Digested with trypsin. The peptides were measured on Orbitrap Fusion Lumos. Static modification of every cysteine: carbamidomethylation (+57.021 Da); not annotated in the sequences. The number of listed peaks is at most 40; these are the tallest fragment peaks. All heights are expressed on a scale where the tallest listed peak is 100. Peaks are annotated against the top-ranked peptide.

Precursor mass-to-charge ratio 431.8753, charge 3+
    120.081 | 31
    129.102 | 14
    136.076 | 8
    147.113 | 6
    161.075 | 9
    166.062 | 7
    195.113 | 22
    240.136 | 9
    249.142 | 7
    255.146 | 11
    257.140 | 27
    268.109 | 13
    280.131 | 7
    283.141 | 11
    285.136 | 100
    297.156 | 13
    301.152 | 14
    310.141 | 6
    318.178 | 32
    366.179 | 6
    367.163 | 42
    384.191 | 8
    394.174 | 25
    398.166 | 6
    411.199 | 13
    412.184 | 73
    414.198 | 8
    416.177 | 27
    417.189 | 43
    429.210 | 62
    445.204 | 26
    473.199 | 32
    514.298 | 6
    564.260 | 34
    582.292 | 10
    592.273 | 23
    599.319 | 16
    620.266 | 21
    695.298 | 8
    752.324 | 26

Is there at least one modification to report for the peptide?
No, none.

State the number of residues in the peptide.
12 amino acid residues.

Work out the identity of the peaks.
120.081 Imm-F
257.140 int(FH-CO)
280.131 y3
283.141 b3-H2O
285.136 int(FH)
301.152 b3
411.199 b4-H2O
412.184 b4-NH3
414.198 int(GDQL)
416.177 int(MFH)
417.189 y4
429.210 b4
473.199 int(GMFH)
564.260 y5
582.292 b6-NH3
599.319 b6
695.298 y6
752.324 y7

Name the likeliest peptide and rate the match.
KGDQLGMFHFGG [near certain]

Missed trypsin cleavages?
It contains 1, located after K1.

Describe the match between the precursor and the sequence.
m/z (calc) = 431.8730; error = +5.3 ppm.